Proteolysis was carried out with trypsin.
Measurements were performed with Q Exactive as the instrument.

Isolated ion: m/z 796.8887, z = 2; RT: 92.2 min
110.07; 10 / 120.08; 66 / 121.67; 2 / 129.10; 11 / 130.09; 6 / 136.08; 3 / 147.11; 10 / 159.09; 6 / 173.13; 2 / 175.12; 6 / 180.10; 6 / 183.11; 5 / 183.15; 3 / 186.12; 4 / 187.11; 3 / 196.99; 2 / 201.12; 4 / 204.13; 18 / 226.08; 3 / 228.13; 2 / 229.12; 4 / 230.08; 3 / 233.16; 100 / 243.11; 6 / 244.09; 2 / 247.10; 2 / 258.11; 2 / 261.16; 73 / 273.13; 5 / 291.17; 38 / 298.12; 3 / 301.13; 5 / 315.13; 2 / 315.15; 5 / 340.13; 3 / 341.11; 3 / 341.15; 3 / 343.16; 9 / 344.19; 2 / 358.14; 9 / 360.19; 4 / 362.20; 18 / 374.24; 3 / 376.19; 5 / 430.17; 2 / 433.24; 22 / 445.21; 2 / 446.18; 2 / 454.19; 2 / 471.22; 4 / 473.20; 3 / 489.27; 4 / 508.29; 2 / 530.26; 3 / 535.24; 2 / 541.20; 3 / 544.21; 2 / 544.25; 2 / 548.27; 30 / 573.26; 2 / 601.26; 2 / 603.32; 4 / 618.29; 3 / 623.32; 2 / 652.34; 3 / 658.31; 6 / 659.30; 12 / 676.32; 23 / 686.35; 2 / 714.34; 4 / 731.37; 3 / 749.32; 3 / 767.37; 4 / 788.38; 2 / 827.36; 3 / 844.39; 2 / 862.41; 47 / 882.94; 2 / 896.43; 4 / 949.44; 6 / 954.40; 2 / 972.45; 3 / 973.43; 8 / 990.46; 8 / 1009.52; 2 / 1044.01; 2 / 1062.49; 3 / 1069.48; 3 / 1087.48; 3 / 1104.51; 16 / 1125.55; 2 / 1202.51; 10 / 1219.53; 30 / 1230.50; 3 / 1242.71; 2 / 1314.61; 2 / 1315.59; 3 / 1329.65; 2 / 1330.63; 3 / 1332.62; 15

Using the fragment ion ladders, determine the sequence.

From precursor m/z 796.8887 and charge 2+, the neutral mass comes to 1591.763 Da.

y-ion series, C-terminus onward, starting at 19.018 (water plus a proton):
y1 147.11: +128.09 = K
y2 204.13: +57.02 = G
y3 291.17: +87.04 = S
y4 362.20: +71.03 = A
y5 433.24: +71.04 = A
y6 548.27: +115.03 = D
y7 676.32: +128.05 = Q
y8 862.41: +186.09 = W
y9 990.46: +128.05 = Q
y10 1104.51: +114.05 = N
y11 1219.53: +115.02 = tentatively D
y12 1332.62: +113.09 = L/I
Difference between MH+ and the last y ion: 260.15 = maybe F + L/I; order not shown

Reading from the N-terminal end, the b series starts at a proton (1.007):
b2 261.16: +260.15 = maybe F + L/I; order not shown
b3 374.24: +113.08 = L/I
b4 489.27: +115.03 = tentatively D
b5 603.32: +114.05 = N
b6 731.37: +128.05 = Q

So far the sequence reads <260.15>L<115.03>NQWQDAASGK, with masses in place of the unread parts. Leu and Ile weigh the same, so both are written L.

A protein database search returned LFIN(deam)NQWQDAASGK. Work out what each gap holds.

- LF: calculated 260.152, observed 260.15
- N(deam): calculated 115.027, observed 115.03
Its calculated mass is 1591.763 Da, and the precursor gives 1591.763.

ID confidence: 0.99
Peak assignments: imm F 120.08 | y1-H2O 129.10 | y1-NH3 130.09 | y1 147.11 | imm W 159.09 | y2-H2O 186.12 | y2-NH3 187.11 | internal-IN(deam)-CO 201.12 | y2 204.13 | internal-IN(deam) 229.12 | internal-N(deam)N 230.08 | a2 233.16 | internal-NQ 243.11 | internal-QD 244.09 | internal-DAA 258.11 | b2 261.16 | y3 291.17 | internal-QDA 315.13 | internal-QW 315.15 | internal-IN(deam)N 343.16 | y4-H2O 344.19 | internal-N(deam)NQ 358.14 | y4 362.20 | b3 374.24 | internal-FIN(deam) 376.19 | internal-WQD 430.17 | y5 433.24 | internal-IN(deam)NQ 471.22 | b4 489.27 | y6-H2O 530.26 | internal-N(deam)NQW 544.21 | y6 548.27 | y11-H2O²⁺ 601.26 | b5 603.32 | y7-H2O 658.31 | y7-NH3 659.30 | y7 676.32 | b6-NH3 714.34 | b6 731.37 | prec-NH3²⁺ 788.38 | y8-H2O 844.39 | y8 862.41 | y9-H2O 972.45 | y9-NH3 973.43 | y9 990.46 | y10-NH3 1087.48 | y10 1104.51 | y11-NH3 1202.51 | y11 1219.53 | y12-H2O 1314.61 | y12-NH3 1315.59 | y12 1332.62